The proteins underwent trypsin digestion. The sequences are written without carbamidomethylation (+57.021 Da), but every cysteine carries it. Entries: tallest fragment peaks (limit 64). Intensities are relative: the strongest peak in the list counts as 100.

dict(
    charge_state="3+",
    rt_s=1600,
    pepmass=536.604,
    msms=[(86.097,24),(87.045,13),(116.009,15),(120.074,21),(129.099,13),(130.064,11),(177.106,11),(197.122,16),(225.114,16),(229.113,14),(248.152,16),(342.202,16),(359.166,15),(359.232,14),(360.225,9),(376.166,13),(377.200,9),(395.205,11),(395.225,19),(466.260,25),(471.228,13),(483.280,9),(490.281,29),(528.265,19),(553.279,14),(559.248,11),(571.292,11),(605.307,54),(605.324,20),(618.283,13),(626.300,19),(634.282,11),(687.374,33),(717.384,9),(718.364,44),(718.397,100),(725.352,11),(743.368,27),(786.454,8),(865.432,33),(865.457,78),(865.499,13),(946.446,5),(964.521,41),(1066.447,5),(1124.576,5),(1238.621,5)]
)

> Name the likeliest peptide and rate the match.
ELGLACVFLDLETK - confident

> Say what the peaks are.
86.097: immonium L/I
342.202: internal LDL
360.225: internal VFL
377.200: y3
395.225: b4-H2O
466.260: b5-H2O
490.281: y4
605.307: y5
718.397: y6
725.352: b7-H2O
743.368: b7
865.457: y7
964.521: y8

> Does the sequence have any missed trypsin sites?
No, none.

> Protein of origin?
Uncharacterized protein HP_0274 (HP_0274, P56132, Helicobacter pylori), residues 70 to 83.

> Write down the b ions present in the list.
b7.

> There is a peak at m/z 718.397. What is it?
m/z 718.397 is y6: the last 6 residues (LDLETK), charge 1+.